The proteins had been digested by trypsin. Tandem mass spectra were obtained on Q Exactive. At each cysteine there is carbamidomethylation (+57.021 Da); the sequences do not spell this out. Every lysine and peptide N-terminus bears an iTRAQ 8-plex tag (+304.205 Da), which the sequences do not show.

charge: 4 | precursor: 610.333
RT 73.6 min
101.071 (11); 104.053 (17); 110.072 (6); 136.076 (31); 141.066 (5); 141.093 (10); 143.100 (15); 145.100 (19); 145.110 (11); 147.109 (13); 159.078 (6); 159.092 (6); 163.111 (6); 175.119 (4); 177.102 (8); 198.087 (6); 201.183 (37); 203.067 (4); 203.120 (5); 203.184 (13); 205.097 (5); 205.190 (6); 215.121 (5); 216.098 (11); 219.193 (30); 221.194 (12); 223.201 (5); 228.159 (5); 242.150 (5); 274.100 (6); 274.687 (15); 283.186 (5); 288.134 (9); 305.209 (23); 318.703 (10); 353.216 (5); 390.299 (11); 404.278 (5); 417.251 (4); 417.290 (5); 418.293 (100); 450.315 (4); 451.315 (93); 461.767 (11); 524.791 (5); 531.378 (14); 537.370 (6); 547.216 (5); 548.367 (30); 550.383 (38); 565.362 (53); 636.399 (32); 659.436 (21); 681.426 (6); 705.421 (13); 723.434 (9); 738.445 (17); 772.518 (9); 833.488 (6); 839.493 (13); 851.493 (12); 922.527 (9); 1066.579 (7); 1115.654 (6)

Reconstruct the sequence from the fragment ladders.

At charge 4+, a precursor m/z of 610.333 gives a neutral mass of 2437.303 Da.

From a start of water plus a proton (19.018), the y ions read from the C-terminal end:
y1 451.315: +432.297 = K(+304.21)
y2 550.383: +99.068 = V
y3 681.426: +131.043 = M
y4 738.445: +57.019 = G
y5 839.493: +101.048 = T
The last y ion falls 1598.82 short of MH+, which corresponds to residues not identified by this step

For the b series, read from the N-terminus and start from a proton (1.007):
b1 418.293: +417.286 = L/I with the terminal +304.21
b2 565.362: +147.069 = F
b3 636.399: +71.037 = A
b4 723.434: +87.035 = S
b5 851.493: +128.059 = Q
b6 922.527: +71.034 = A
b8 1066.579: +144.052 = possibly G + S

Joining the ladders at b 1066.579 and y 839.493: 533.25 = residues not identified by this step

That gives LFASQA[144.052 Da][533.25 Da]TGMVK; these steps do not settle the rest. I and L are not distinguished.

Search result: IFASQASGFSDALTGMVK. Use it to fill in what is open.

The gap of 144.052 is SG, calculated 144.053.
The gap of 533.25 is FSDAL, calculated 533.249.
The peptide's calculated mass is 2437.314 Da.

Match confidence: 99%
Peaks accounted for: 101.071 -> imm Q, 104.053 -> imm M, 177.102 -> internal GF-CO, 198.087 -> internal SQ-H2O, 203.067 -> internal SD, 205.097 -> internal GF, 216.098 -> internal SQ, 274.100 -> internal SDA, 305.209 -> intact tag, 390.299 -> a(1), 418.293 -> b(1), 451.315 -> y(1), 537.370 -> a(2), 550.383 -> y(2), 565.362 -> b(2), 636.399 -> b(3), 681.426 -> y(3), 705.421 -> b(4)-H2O, 723.434 -> b(4), 738.445 -> y(4), 839.493 -> y(5), 851.493 -> b(5), 922.527 -> b(6), 1066.579 -> b(8)